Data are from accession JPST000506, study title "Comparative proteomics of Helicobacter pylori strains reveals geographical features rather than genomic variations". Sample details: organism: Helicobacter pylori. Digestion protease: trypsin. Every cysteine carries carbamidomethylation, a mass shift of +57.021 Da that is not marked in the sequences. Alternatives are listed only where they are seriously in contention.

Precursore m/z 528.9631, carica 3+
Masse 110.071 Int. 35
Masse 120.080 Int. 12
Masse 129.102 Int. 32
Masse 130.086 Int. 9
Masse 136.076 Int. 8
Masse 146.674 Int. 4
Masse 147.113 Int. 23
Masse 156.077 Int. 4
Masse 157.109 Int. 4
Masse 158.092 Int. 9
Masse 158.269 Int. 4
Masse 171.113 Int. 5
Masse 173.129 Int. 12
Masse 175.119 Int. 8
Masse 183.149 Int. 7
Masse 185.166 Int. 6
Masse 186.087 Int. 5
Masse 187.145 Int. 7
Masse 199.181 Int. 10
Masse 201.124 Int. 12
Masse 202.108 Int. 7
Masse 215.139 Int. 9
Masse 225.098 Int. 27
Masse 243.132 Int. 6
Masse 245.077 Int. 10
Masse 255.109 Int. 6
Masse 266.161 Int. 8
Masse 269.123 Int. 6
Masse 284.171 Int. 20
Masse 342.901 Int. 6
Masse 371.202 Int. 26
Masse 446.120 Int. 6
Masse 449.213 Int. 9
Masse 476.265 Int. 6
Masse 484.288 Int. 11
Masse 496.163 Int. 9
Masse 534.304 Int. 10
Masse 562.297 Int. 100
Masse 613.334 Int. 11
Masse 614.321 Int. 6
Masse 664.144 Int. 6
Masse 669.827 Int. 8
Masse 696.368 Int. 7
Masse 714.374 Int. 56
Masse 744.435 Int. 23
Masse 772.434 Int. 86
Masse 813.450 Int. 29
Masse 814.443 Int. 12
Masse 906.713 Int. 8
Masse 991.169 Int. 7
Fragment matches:
- y1 +K, 147.113
- y2 +H, 284.171
- y3 +S, 371.202
- y4 +I, 484.288
- y5 +E, 613.334
- y6 +T, 714.374
- y7 +V, 813.450
- b3 +ERY, 449.213
- b4 +I, 562.297
- b6 +PL, 772.434
- y1-18, 129.102
- y1-17, 130.086
- y2-18, 266.161
- y6-18, 696.368
- b2-17, 269.123
- a4, 534.304
- a6, 744.435
- internal VT-28, 173.129
- internal VT, 201.124
- internal EI-28, 215.139
- internal SH, 225.098
- internal EI, 243.132
- immonium H, 110.071
- immonium Y, 136.076
Matches:
1. ERYIPLVTEISHK, tentative
2. ERYIPIVTEISHK, tentative
Neutral mass: 1583.867 Da